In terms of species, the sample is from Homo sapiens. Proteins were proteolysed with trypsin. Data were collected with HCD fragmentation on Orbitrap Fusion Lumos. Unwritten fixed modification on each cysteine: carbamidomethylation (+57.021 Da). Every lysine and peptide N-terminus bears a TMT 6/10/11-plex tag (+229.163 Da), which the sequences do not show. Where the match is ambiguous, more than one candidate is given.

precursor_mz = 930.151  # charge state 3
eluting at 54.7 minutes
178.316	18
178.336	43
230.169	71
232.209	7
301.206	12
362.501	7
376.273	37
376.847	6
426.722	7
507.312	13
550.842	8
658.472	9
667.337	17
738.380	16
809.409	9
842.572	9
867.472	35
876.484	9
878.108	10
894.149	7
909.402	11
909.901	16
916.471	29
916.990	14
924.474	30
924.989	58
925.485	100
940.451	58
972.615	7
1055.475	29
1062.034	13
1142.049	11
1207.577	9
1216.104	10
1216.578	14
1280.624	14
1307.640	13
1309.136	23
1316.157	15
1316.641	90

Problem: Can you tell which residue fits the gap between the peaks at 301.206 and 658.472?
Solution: The two peaks differ by 357.266; this matches lysine (K) with a TMT 6/10/11-plex tag, residue mass 357.258.

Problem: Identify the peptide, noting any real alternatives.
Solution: AKLAEQAERYDDMAACMK
Estimated probability: 99%

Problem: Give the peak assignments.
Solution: {"376.273": "y1", "507.312": "y2", "667.337": "y3", "738.380": "y4", "809.409": "y5", "940.451": "y6", "1055.475": "y7", "909.402": "y13++", "301.206": "b1", "658.472": "b2", "842.572": "b4", "867.472": "b11++", "924.989": "b12++", "916.471": "b12-NH3++", "924.474": "parent-NH3+++", "230.169": "intact tag", "909.901": "y13++ isotope", "925.485": "b12++ isotope"}